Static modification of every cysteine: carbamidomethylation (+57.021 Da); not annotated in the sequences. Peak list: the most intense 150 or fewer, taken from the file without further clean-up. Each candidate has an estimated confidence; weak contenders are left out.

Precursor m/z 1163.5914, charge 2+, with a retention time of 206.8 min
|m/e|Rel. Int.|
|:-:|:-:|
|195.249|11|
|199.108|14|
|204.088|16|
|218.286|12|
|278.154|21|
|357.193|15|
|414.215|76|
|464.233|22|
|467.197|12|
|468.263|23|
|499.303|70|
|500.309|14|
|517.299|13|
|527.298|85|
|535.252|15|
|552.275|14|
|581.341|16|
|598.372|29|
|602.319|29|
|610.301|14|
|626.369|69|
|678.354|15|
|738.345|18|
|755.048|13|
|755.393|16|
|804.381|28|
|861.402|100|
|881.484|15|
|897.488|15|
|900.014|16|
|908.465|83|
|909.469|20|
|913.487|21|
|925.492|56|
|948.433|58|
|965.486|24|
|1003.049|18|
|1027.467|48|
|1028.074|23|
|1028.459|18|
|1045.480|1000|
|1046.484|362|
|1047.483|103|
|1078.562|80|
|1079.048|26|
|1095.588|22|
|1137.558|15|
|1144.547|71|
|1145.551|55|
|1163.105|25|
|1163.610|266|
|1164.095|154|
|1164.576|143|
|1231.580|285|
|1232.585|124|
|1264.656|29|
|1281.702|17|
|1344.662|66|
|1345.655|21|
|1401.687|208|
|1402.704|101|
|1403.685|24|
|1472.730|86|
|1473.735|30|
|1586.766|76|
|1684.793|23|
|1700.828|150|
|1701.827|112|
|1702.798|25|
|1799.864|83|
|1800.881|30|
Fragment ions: y2 at 278.154, y3 at 464.233, y7 at 861.402, y8 at 948.433, y9 at 1045.480, y10 at 1144.547, y11 at 1231.580, y12 at 1344.662, y13 at 1401.687, y14 at 1472.730, y15 at 1586.766, y17 at 1799.864, b3 at 357.193, b4 at 414.215, b5 at 527.298, b6 at 626.369, b9 at 925.492, b11 at 1095.588, b13 at 1281.702, y9-H2O at 1027.467, b9-NH3 at 908.465, b10-NH3 at 965.486, b11-NH3 at 1078.562, a5 at 499.303, a6 at 598.372, a5+i at 500.309, b9-NH3+i at 909.469, y9+i at 1046.484, y9+2i at 1047.483, y10+i at 1145.551, y11+i at 1232.585, y12+i at 1345.655, y14+i at 1473.735, y17+i at 1800.881
Call: GLWGLVNNAGISVPSGPNEWMK, probability 0.99
PTMs: none; Chemical formula: C105H160N28O30S; Explained intensity: 70%; Cleavages seen: 15 of 21; Source protein: Cis-retinol/3alpha hydroxysterol short-chain dehydrogenase-like protein (Rdh16f2, Q8K3M1); Precursor neutral mass: 2325.168 Da; Residues the ladder does not order: G1-W3, G16-E19, M21-K22

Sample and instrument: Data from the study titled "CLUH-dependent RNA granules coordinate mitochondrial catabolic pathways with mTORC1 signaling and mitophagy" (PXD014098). The sample derives from Mus musculus. Conditions of this sample: material: primary hepatocytes; genotype: liver-specific Cluh knockout. The proteins had been digested by trypsin. Which instrument and fragmentation? Q Exactive and HCD.